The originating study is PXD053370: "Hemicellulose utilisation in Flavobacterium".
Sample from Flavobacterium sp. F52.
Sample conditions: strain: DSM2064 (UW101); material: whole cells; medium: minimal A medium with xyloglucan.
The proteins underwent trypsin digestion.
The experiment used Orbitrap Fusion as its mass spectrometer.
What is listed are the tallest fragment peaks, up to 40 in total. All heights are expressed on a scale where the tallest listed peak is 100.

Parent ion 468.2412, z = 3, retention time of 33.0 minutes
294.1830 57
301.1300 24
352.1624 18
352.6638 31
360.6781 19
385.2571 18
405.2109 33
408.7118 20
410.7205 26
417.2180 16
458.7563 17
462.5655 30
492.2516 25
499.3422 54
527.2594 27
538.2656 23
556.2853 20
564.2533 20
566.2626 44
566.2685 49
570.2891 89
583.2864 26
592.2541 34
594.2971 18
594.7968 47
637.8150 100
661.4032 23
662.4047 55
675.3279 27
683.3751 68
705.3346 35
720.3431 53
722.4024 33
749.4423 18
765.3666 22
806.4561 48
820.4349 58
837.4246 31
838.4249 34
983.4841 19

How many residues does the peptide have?
Peptide length = 11 residues.

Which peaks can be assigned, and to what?
294.1830 y2, 301.1300 internal-YH, 352.1624 b6-NH3++, 360.6781 b6++, 405.2109 y3-H2O, 410.7205 y6++, 417.2180 b7++, 462.5655 precursor-NH3+++, 492.2516 y7++, 527.2594 internal-HLFE, 566.2626 b5-NH3, 570.2891 y4, 583.2864 b5, 594.2971 y9++, 637.8150 y10++, 683.3751 y5, 720.3431 b6, 820.4349 y6

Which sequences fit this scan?
KSGFYHLFEFK
Match confidence: confident, 99%

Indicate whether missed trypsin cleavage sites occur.
Missed cleavages: 1; C-terminal to K1.

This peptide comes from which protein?
Small ribosomal subunit protein bS6 (rpsF, A0A444VSC3, Flavobacterium anhuiense), residues 56 to 66.